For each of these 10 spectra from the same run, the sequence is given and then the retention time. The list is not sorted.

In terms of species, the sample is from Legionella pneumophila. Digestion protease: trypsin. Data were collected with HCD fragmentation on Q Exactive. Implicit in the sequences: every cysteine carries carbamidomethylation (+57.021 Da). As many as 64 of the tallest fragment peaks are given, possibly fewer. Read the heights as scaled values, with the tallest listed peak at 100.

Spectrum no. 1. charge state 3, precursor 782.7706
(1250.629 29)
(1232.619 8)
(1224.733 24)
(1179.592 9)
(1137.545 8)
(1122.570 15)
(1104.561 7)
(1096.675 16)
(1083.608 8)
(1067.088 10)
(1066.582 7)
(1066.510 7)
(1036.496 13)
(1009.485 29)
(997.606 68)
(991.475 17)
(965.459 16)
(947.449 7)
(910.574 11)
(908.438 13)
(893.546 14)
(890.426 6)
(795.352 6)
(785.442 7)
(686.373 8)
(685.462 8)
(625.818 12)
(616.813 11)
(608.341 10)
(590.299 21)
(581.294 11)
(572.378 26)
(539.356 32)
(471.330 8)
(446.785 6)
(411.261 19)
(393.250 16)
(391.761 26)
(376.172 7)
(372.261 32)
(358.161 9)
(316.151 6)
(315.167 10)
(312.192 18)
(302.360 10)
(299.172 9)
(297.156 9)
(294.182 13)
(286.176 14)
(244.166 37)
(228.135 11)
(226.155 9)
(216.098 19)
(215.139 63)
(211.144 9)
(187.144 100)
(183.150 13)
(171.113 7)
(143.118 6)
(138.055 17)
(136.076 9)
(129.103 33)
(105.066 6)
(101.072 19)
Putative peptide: TLATDKDYTIGAVSQPITVKPK, 99%
Labelled peaks: 101.07 is immonium Q, 129.10 is y(1)-H2O+, 136.08 is immonium Y, 143.12 is internal IG-CO, 171.11 is internal IG, 183.15 is internal PI-CO, 187.14 is a(2)+, 211.14 is internal PI, 215.14 is b(2)+, 216.10 is internal SQ, 226.16 is y(2)-H2O+, 228.14 is internal GAV, 244.17 is y(2)+, 286.18 is b(3)+, 294.18 is internal PIT-H2O, 297.16 is internal VSQ-H2O, 312.19 is internal PIT, 315.17 is internal VSQ, 372.26 is y(3)+, 391.76 is y(7)++, 411.26 is internal PITV, 446.79 is y(8)-H2O++, 471.33 is y(4)+, 539.36 is internal PITVK, 572.38 is y(5)+, 581.29 is b(11)-H2O++, 590.30 is b(11)++, 616.81 is b(12)-H2O++, 625.82 is b(12)++, 685.46 is y(6)+, 890.43 is b(8)-H2O+, 893.55 is y(8)-NH3+, 908.44 is b(8)+, 910.57 is y(8)+, 991.48 is b(9)-H2O+, 997.61 is y(9)+, 1009.49 is b(9)+, 1066.58 is y(20)++, 1067.09 is y(20)++ iso1, 1096.68 is y(10)+, 1104.56 is b(10)-H2O+, 1122.57 is b(10)+, 1179.59 is b(11)+, 1224.73 is y(12)+, 1232.62 is b(12)-H2O+, 1250.63 is b(12)+
Retention time: 25.9 min

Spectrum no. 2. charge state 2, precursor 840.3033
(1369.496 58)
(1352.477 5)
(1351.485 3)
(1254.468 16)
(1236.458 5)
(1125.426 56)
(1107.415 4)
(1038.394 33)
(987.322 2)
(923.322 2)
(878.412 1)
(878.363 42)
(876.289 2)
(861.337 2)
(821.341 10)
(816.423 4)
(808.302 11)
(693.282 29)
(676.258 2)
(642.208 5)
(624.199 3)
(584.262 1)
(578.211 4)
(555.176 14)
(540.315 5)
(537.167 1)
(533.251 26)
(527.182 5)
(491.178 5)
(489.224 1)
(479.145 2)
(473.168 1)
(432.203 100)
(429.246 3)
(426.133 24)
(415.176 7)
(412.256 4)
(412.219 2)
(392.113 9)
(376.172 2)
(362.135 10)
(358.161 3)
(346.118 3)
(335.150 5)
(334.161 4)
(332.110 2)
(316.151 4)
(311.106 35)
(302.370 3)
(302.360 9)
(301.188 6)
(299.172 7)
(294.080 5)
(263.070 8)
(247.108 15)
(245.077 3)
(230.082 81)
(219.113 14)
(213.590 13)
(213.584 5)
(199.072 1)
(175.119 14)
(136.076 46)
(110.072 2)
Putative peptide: YM(ox)DESCGQCTPCR, 99%
Labelled peaks: 136.08 is immonium Y, 175.12 is y(1)+, 245.08 is internal DE, 247.11 is b(2)-CH4SO+, 263.07 is internal M(ox)D, 311.11 is b(2)+, 332.11 is internal DES, 335.15 is y(2)+, 346.12 is internal CGQ, 362.14 is b(3)-CH4SO+, 392.11 is internal M(ox)DE, 415.18 is y(3)-NH3+, 426.13 is b(3)+, 432.20 is y(3)+, 479.15 is internal M(ox)DES, 491.18 is b(4)-CH4SO+, 527.18 is a(4)+, 533.25 is y(4)+, 537.17 is b(4)-H2O+, 555.18 is b(4)+, 578.21 is b(5)-CH4SO+, 624.20 is b(5)-H2O+, 642.21 is b(5)+, 676.26 is y(5)-NH3+, 693.28 is y(5)+, 808.30 is parent-CH4SO++, 821.34 is y(6)+, 861.34 is y(7)-NH3+, 878.36 is y(7)+, 923.32 is b(8)-CH4SO+, 987.32 is b(8)+, 1038.39 is y(8)+, 1107.42 is y(9)-H2O+, 1125.43 is y(9)+, 1236.46 is y(10)-H2O+, 1254.47 is y(10)+, 1351.49 is y(11)-H2O+, 1352.48 is y(11)-NH3+, 1369.50 is y(11)+
Retention time: 9.9 min

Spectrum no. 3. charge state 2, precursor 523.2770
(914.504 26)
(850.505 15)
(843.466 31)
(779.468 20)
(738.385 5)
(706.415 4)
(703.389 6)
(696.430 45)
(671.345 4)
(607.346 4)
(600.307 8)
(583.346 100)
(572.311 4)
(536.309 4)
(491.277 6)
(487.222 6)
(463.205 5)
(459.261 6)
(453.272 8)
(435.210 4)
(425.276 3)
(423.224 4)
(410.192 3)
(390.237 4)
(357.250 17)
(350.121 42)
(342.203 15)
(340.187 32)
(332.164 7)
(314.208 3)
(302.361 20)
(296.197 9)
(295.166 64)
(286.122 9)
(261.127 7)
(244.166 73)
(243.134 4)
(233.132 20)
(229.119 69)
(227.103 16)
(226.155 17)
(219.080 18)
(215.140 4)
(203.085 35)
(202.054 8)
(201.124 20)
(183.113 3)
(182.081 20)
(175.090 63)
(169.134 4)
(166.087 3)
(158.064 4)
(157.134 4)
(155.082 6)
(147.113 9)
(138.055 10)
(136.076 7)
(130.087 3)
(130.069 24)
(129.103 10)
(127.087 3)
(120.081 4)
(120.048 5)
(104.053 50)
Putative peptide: MAM(ox)LPELPK, 99%
Labelled peaks: 104.05 is immonium M, 129.10 is y(1)-H2O+, 130.09 is y(1)-NH3+, 147.11 is y(1)+, 175.09 is a(2)+, 203.09 is b(2)+, 215.14 is internal EL-CO, 219.08 is internal AM(ox), 226.16 is y(2)-H2O+, 227.10 is internal PE, 233.13 is internal M(ox)L-CO, 243.13 is internal EL, 244.17 is y(2)+, 261.13 is internal M(ox)L, 286.12 is b(3)-CH4SO+, 332.16 is internal AM(ox)L, 340.19 is internal LPE, 350.12 is b(3)+, 357.25 is y(3)+, 435.21 is a(4)+, 453.27 is internal LPEL, 463.21 is b(4)+, 487.22 is internal M(ox)LPE, 491.28 is parent-CH4SO++, 583.35 is y(5)+, 696.43 is y(6)+, 738.39 is b(7)-CH4SO+, 779.47 is y(7)-CH4SO+, 843.47 is y(7)+, 850.51 is y(8)-CH4SO+, 914.50 is y(8)+
Retention time: 28.8 min

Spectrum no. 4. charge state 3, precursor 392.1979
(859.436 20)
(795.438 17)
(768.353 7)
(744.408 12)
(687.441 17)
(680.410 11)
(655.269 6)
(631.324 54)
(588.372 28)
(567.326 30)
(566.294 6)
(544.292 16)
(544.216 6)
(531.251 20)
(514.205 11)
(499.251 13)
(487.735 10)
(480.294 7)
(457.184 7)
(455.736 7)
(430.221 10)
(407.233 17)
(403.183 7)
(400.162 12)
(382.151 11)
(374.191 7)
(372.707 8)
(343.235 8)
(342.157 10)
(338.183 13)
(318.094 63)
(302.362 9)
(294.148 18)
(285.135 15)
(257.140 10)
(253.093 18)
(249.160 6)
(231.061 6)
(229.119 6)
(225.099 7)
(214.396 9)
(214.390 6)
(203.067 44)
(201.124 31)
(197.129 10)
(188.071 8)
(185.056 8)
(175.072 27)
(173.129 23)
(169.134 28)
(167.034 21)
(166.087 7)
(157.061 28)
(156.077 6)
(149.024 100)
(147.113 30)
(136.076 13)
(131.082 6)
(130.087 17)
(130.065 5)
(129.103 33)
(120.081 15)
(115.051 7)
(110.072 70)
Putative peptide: ISDDISHLM(ox)K, 99%
Labelled peaks: 110.07 is immonium H, 129.10 is y(1)-H2O+, 130.09 is y(1)-NH3+, 147.11 is y(1)+, 173.13 is a(2)+, 201.12 is b(2)+, 294.15 is y(2)+, 318.09 is internal SDD, 338.18 is internal ISH, 343.24 is y(3)-CH4SO+, 372.71 is y(6)++, 407.23 is y(3)+, 430.22 is y(7)++, 455.74 is y(8)-CH4SO++, 480.29 is y(4)-CH4SO+, 487.74 is y(8)++, 499.25 is y(9)-CH4SO++, 531.25 is y(9)++, 544.29 is y(4)+, 567.33 is y(5)-CH4SO+, 631.32 is y(5)+, 680.41 is y(6)-CH4SO+, 744.41 is y(6)+, 768.35 is b(7)+, 795.44 is y(7)-CH4SO+, 859.44 is y(7)+
Retention time: 16.4 min

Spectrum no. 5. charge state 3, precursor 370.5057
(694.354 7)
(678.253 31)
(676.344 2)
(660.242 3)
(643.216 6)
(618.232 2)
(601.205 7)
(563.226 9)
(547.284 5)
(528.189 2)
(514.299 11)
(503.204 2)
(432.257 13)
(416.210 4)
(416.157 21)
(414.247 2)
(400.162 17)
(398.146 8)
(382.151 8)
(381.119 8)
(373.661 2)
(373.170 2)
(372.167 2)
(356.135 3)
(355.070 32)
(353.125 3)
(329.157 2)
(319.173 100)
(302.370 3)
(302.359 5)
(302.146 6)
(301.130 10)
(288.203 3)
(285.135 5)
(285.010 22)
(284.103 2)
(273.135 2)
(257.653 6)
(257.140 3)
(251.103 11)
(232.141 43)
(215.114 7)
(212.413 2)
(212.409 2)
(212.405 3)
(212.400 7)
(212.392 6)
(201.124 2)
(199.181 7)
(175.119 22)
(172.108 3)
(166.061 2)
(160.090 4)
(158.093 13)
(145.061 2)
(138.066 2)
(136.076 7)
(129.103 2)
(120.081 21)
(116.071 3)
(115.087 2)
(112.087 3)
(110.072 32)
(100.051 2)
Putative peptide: DYHFDLSGR, 99%
Labelled peaks: 110.07 is immonium H, 112.09 is immonium R-NH3, 120.08 is immonium F, 136.08 is immonium Y, 145.06 is internal SG, 158.09 is y(1)-NH3+, 160.09 is y(3)++, 175.12 is y(1)+, 201.12 is internal LS, 215.11 is y(2)-NH3+, 232.14 is y(2)+, 251.10 is a(2)+, 257.14 is internal HF-CO, 273.14 is internal YH-CO, 285.14 is internal HF, 301.13 is internal YH, 302.15 is y(3)-NH3+, 319.17 is y(3)+, 373.17 is internal DLSG, 398.15 is b(3)-H2O+, 400.16 is internal HFD, 414.25 is y(4)-H2O+, 416.16 is b(3)+, 416.21 is y(7)++, 432.26 is y(4)+, 547.28 is y(5)+, 563.23 is b(4)+, 660.24 is b(5)-H2O+, 676.34 is y(6)-H2O+, 678.25 is b(5)+, 694.35 is y(6)+
Retention time: 24.6 min

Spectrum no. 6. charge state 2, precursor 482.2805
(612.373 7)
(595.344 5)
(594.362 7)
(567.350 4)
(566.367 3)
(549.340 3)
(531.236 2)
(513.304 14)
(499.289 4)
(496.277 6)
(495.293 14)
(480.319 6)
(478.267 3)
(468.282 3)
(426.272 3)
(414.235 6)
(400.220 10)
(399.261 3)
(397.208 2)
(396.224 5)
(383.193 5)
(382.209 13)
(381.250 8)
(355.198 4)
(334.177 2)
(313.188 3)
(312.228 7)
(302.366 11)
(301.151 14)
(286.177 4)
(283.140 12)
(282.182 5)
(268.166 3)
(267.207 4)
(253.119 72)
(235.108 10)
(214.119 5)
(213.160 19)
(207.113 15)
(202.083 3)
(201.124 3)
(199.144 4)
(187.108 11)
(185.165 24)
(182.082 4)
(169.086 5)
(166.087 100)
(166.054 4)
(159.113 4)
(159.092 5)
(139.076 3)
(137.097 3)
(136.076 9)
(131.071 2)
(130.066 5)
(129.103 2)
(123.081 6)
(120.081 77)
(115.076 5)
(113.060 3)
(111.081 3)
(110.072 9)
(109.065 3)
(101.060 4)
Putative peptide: LVVNSVVSF, 99%
Labelled peaks: 120.08 is immonium F, 159.11 is internal SV-CO, 166.09 is y(1)+, 185.17 is a(2)+, 187.11 is internal SV, 199.14 is internal VV, 202.08 is internal NS, 213.16 is b(2)+, 214.12 is internal VN, 235.11 is y(2)-H2O+, 253.12 is y(2)+, 268.17 is internal SVV-H2O, 283.14 is internal VNS-H2O, 286.18 is internal SVV, 301.15 is internal VNS, 312.23 is b(3)+, 313.19 is internal VVN, 334.18 is y(3)-H2O+, 400.22 is internal VVNS, 426.27 is b(4)+, 495.29 is b(5)-H2O+, 496.28 is b(5)-NH3+, 513.30 is b(5)+, 594.36 is b(6)-H2O+, 595.34 is b(6)-NH3+, 612.37 is b(6)+
Retention time: 42.4 min

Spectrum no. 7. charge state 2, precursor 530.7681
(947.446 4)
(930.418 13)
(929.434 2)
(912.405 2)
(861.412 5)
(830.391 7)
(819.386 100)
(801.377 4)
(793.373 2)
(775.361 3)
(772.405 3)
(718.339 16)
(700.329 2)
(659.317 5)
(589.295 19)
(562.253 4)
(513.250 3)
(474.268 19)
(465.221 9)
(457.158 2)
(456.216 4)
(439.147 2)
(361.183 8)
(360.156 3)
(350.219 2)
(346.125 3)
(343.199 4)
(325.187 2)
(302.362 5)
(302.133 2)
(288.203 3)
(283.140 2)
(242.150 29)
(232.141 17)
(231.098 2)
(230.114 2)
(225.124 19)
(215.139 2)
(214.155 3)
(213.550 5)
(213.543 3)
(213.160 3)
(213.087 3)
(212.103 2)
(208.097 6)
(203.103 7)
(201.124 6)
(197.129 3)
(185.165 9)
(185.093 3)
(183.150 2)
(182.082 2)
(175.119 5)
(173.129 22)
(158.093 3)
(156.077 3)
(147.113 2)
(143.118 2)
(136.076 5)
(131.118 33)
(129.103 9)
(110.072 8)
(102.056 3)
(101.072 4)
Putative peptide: LQTEDLEGR, 99%
Labelled peaks: 101.07 is immonium Q, 102.06 is immonium E, 158.09 is y(1)-NH3+, 175.12 is y(1)+, 203.10 is internal TE-CO, 212.10 is internal QT-H2O, 213.09 is internal TE-H2O, 214.16 is a(2)+, 225.12 is b(2)-NH3+, 230.11 is internal QT, 231.10 is internal TE, 232.14 is y(2)+, 242.15 is b(2)+, 325.19 is b(3)-H2O+, 343.20 is b(3)+, 346.13 is internal TED, 361.18 is y(3)+, 465.22 is y(8)-H2O++, 474.27 is y(4)+, 589.30 is y(5)+, 700.33 is y(6)-H2O+, 718.34 is y(6)+, 801.38 is y(7)-H2O+, 819.39 is y(7)+, 929.43 is y(8)-H2O+, 930.42 is y(8)-NH3+, 947.45 is y(8)+
Retention time: 15.2 min

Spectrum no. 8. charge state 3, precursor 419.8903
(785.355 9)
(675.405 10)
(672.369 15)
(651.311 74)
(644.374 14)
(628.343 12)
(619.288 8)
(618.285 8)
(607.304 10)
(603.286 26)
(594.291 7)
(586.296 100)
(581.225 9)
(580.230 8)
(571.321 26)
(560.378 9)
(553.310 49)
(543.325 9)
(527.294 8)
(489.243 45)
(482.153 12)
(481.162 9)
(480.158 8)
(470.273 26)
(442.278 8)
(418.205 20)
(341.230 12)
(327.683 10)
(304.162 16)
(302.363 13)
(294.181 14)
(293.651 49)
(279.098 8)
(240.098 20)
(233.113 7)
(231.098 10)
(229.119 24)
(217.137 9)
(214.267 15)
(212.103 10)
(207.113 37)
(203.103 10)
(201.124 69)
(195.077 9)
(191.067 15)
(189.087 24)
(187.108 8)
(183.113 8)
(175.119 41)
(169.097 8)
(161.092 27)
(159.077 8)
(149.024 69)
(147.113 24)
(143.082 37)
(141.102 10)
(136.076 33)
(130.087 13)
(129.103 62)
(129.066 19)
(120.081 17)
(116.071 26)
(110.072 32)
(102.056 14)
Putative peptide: RLAETTPAQDR, 99%
Labelled peaks: 102.06 is immonium E, 175.12 is y(1)+, 293.65 is y(5)++, 327.68 is b(6)-H2O++, 341.23 is b(3)+, 418.21 is y(3)+, 442.28 is a(4)+, 470.27 is b(4)+, 489.24 is y(4)+, 543.33 is a(5)+, 553.31 is b(5)-H2O+, 571.32 is b(5)+, 586.30 is y(5)+, 644.37 is a(6)+, 672.37 is b(6)+
Retention time: 8.9 min

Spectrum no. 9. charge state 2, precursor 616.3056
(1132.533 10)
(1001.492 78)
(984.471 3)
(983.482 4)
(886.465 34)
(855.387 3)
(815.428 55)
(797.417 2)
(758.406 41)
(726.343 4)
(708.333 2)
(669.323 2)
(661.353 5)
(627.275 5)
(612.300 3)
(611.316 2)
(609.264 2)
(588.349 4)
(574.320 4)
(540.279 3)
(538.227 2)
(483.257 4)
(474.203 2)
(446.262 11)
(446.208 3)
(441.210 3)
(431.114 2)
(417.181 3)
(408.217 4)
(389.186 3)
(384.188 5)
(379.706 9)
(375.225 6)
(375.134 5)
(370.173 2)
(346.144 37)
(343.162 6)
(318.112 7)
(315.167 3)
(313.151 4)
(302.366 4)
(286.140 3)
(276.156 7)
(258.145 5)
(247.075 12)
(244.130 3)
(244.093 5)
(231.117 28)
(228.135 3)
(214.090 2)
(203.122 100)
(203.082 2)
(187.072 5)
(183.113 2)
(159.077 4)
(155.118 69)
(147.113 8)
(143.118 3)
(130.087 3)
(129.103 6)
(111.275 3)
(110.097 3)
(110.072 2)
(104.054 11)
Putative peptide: VMDAGPSQAVEK, 99%
Labelled peaks: 104.05 is immonium M, 129.10 is y(1)-H2O+, 130.09 is y(1)-NH3+, 147.11 is y(1)+, 159.08 is internal DA-CO, 187.07 is internal DA, 203.12 is a(2)+, 231.12 is b(2)+, 244.09 is internal DAG, 247.08 is internal MD, 258.15 is y(2)-H2O+, 276.16 is y(2)+, 313.15 is internal PSQ, 318.11 is internal MDA, 346.14 is b(3)+, 370.17 is internal GPSQ, 375.13 is internal MDAG, 375.23 is y(3)+, 379.71 is y(7)++, 384.19 is internal PSQA, 389.19 is a(4)+, 408.22 is y(8)++, 417.18 is b(4)+, 446.21 is a(5)+, 446.26 is y(4)+, 474.20 is b(5)+, 483.26 is internal PSQAV, 574.32 is y(5)+, 612.30 is internal PSQAVE, 661.35 is y(6)+, 758.41 is y(7)+, 797.42 is y(8)-H2O+, 815.43 is y(8)+, 886.47 is y(9)+, 983.48 is y(10)-H2O+, 984.47 is y(10)-NH3+, 1001.49 is y(10)+, 1132.53 is y(11)+
Retention time: 13.6 min

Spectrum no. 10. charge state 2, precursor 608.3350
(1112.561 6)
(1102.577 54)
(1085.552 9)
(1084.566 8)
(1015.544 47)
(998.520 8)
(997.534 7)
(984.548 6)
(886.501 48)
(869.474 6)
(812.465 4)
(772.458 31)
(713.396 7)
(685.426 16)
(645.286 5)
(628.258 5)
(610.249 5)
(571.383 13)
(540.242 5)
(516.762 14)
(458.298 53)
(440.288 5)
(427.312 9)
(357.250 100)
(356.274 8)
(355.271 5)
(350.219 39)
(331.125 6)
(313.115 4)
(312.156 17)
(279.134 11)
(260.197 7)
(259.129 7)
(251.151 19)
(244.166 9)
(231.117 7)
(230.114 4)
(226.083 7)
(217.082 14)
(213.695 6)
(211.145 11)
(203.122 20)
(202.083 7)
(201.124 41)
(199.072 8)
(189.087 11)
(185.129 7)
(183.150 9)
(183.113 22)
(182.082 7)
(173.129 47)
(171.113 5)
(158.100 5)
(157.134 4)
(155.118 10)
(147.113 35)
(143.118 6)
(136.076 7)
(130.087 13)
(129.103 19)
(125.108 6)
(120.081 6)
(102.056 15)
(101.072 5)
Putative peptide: LSQ(deam)NSNITPIK, 99%
Labelled peaks: 129.10 is y(1)-H2O+, 130.09 is y(1)-NH3+, 147.11 is y(1)+, 173.13 is a(2)+, 183.11 is b(2)-H2O+, 183.15 is internal PI-CO, 189.09 is internal SQ(deam)-CO, 199.07 is internal SQ(deam)-H2O, 201.12 is b(2)+, 202.08 is internal NS, 211.15 is internal PI, 217.08 is internal SQ(deam), 260.20 is y(2)+, 312.16 is b(3)-H2O+, 313.12 is internal SQ(deam)N-H2O, 331.13 is internal SQ(deam)N, 357.25 is y(3)+, 440.29 is y(4)-H2O+, 458.30 is y(4)+, 571.38 is y(5)+, 628.26 is b(6)-NH3+, 645.29 is b(6)+, 685.43 is y(6)+, 772.46 is y(7)+, 869.47 is y(8)-NH3+, 886.50 is y(8)+, 997.53 is y(9)-H2O+, 998.52 is y(9)-NH3+, 1015.54 is y(9)+, 1084.57 is y(10)-H2O+, 1085.55 is y(10)-NH3+, 1102.58 is y(10)+
Retention time: 18.4 min